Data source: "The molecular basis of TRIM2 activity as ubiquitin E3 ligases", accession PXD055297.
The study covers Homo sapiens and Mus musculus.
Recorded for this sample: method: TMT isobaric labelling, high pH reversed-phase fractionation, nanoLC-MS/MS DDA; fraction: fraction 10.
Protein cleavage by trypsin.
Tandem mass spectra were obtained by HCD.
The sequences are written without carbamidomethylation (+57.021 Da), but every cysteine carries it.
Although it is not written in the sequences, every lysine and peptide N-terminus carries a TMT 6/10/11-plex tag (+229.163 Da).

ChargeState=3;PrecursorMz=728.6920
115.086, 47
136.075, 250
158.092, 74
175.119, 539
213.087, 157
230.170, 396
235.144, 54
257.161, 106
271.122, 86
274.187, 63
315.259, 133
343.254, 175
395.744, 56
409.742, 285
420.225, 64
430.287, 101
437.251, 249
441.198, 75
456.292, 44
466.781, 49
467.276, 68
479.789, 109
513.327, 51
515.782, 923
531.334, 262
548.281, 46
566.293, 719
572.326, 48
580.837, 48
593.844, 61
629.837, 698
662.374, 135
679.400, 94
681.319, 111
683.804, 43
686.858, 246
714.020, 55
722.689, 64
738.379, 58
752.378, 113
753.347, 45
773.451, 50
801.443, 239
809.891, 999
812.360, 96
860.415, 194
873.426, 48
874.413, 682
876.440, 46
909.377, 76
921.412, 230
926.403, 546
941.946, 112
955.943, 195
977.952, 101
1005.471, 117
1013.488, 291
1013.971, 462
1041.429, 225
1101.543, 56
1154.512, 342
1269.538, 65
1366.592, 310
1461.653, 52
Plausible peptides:
  ISTMRPDIDNMDEYVR [99%]
PTMs: only the fixed ones
Formula: C89[13C]4H151N24[15N]O31S2
Error: -0.6 ppm
Matched intensity: 82%
Cleavages seen: 15 of 15
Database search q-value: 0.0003
Neutral mass: 2183.054 Da
Residues the ladder does not order: none
Assignments: 175.12 y1, 274.19 y2, 437.25 y3, 566.29 y4, 681.32 y5, 812.36 y6, 926.40 y7, 1041.43 y8, 1154.51 y9, 1269.54 y10, 1366.59 y11, 683.80 y11²⁺, 921.41 y15²⁺, 343.25 b1, 430.29 b2, 531.33 b3, 662.37 b4, 409.74 b5²⁺, 515.78 b7²⁺, 572.33 b8²⁺, 629.84 b9²⁺, 686.86 b10²⁺, 752.38 b11²⁺, 809.89 b12²⁺, 874.41 b13²⁺, 955.94 b14²⁺, 1005.47 b15²⁺, 158.09 y1-NH3, 257.16 y2-NH3, 420.23 y3-NH3, 548.28 y4-H2O, 909.38 y7-NH3, 513.33 b3-H2O, 801.44 b5-NH3, 315.26 a1, 722.69 prec-H2O³⁺, 213.09 internal PD, 441.20 internal PDID, 136.08 imm. Y, 230.17 tag ion